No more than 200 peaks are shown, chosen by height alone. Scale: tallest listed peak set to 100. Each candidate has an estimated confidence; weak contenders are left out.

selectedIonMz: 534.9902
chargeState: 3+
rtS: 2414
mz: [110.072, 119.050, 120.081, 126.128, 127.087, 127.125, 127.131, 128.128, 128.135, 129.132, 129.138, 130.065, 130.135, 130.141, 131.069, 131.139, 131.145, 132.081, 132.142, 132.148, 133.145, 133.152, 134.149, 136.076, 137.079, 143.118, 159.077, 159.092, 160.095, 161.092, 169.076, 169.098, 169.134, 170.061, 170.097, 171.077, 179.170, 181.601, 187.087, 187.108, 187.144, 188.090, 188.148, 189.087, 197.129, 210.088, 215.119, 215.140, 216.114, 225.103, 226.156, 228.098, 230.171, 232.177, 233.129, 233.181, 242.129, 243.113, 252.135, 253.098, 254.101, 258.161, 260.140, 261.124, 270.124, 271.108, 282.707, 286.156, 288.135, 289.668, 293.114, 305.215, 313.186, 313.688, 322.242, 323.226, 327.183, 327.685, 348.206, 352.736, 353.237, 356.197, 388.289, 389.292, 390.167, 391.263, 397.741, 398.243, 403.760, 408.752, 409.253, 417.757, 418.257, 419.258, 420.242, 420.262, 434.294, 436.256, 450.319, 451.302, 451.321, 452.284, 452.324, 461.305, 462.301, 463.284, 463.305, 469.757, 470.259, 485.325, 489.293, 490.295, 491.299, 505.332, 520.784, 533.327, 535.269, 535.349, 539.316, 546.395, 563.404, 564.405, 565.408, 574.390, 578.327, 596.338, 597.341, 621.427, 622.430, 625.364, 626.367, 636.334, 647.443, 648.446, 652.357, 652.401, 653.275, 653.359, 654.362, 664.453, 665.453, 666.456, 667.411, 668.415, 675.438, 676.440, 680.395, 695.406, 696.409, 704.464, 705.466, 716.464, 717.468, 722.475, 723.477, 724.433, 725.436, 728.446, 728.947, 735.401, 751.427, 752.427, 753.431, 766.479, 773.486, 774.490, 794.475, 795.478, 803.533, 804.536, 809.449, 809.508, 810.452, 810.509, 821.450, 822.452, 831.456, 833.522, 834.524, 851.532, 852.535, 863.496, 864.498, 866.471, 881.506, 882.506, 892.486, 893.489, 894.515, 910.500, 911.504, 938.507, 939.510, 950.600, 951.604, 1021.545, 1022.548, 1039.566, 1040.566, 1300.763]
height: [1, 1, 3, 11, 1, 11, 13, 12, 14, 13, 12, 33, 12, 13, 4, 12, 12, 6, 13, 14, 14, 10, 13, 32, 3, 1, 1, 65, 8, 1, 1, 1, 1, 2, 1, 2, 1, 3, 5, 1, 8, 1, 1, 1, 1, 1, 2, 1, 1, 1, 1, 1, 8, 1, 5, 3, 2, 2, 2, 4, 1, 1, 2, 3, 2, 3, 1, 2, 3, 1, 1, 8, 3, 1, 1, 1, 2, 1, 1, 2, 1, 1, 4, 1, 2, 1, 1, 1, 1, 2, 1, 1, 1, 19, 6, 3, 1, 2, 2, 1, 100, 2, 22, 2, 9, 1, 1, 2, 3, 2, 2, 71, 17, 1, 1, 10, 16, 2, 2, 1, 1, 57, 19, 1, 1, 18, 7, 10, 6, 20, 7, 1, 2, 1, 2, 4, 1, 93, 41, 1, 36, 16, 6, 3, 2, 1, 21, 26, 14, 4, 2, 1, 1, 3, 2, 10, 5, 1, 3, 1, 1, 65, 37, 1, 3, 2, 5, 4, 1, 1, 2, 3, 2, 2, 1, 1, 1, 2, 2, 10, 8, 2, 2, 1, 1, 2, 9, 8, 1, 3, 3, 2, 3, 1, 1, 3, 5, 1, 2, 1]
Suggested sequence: (tmtpro)-NAYVWTLK(tmtpro)
Conf.: 99%
Modifications: a TMTpro tag on the N-terminus and a TMTpro tag on K8; Calculated monoisotopic mass: 1601.9427 Da; Precursor mass error: +3.8 ppm; Explained intensity: 72%; Bonds covered: 7 of 7
Marked peaks: 451.321 is y1, 653.359 is b3, 490.295 is b2, 159.092 is imm(W), 752.427 is b4, 564.405 is y2, 654.362 is b3 isotope, 753.431 is b4 isotope, 665.453 is y3, 136.076 is imm(Y), 452.324 is y1 isotope, 625.364 is a3, 565.408 is y2 isotope, 419.258 is b1, 491.299 is b2 isotope, 666.456 is y3 isotope, 133.145 is reporter, 128.135 is reporter, 132.148 is reporter, 134.149 is reporter, 132.142 is reporter, 130.141 is reporter, 129.132 is reporter, 127.131 is reporter, 131.139 is reporter, 129.138 is reporter, 130.135 is reporter, 131.145 is reporter, 128.128 is reporter, 127.125 is reporter, 126.128 is reporter, 851.532 is y4, 133.152 is reporter, 724.433 is a4, 462.301 is a2, 852.535 is y4 isotope, 160.095 is imm(W) isotope, 305.215 is cleaved tag, 187.144 is int. TL-CO, 626.367 is a3 isotope, 725.436 is a4 isotope, 137.079 is imm(Y) isotope, 1021.545 is b6-H2O, 420.262 is b1 isotope, 939.510 is b5 isotope, 288.135 is int. WT, 938.507 is b5, 270.124 is int. WT-H2O, 260.140 is int. WT-CO, 647.443 is y3-H2O, 833.522 is y4-H2O, 834.524 is y4-H2O isotope, 286.156 is int. VW, 282.707 is y2^2+, 463.305 is a2 isotope, 391.263 is a1, 418.257 is y4-NH3^2+ isotope, 648.446 is y3-H2O isotope, 417.757 is y4-NH3^2+, 636.334 is b3-NH3, 215.140 is int. TL, 735.401 is b4-NH3, 258.161 is int. VW-CO, 434.294 is y1-NH3, 188.148 is int. TL-CO isotope, 197.129 is int. TL-H2O, 950.600 is y5, 951.604 is y5 isotope, 546.395 is y2-H2O

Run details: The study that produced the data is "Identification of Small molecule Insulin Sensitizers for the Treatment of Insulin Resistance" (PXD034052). The analysed material came from Mus musculus. Experimental condition: multiplex: pooled TMTpro-16plex channels of mixed experimental conditions. Digestion enzyme: trypsin. The spectra come from Orbitrap Eclipse, and fragmentation was by HCD.